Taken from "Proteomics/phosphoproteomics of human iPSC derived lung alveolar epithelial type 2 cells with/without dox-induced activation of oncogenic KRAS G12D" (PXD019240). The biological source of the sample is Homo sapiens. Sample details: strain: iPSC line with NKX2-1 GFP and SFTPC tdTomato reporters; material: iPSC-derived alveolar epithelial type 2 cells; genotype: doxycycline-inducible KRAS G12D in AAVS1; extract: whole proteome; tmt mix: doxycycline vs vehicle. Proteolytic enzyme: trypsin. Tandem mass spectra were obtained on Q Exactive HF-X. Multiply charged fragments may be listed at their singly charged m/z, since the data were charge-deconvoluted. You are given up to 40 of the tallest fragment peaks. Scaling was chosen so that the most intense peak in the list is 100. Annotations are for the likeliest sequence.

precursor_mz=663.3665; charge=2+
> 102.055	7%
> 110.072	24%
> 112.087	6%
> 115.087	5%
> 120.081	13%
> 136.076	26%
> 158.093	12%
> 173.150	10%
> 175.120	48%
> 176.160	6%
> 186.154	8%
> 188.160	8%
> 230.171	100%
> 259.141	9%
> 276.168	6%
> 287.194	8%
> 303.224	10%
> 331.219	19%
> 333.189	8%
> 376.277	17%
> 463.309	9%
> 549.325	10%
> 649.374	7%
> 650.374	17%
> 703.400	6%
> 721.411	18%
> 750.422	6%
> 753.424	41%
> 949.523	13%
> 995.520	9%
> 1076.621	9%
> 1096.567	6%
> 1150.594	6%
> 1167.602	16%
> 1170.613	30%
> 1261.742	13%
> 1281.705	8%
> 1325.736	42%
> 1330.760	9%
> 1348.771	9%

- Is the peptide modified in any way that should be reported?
  Yes, specifically a TMT 6/10/11-plex tag on the N-terminus.

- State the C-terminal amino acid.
  Residue: arginine (R).

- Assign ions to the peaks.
  - 175.120: y1
- 276.168: y2
- 995.520: y9
- 331.219: b1
- 549.325: b3
- 650.374: b4
- 721.411: b5
- 949.523: b7
- 158.093: y1-NH3
- 259.141: y2-NH3
- 703.400: b5-H2O
- 303.224: a1
- 1325.736: p
- 112.087: R-NH3 immonium
- 120.081: F immonium
- 230.171: intact tag

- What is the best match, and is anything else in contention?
    (tmt)-TFATALDTTR [99%]

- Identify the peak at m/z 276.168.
  The signal at m/z 276.168 is annotated y2: the last 2 residues (TR), charge 1+.

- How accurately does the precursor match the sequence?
  Using the theoretical m/z of 663.3668, one obtains an error of -0.4 ppm.

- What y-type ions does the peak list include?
  y1, y2 and y9.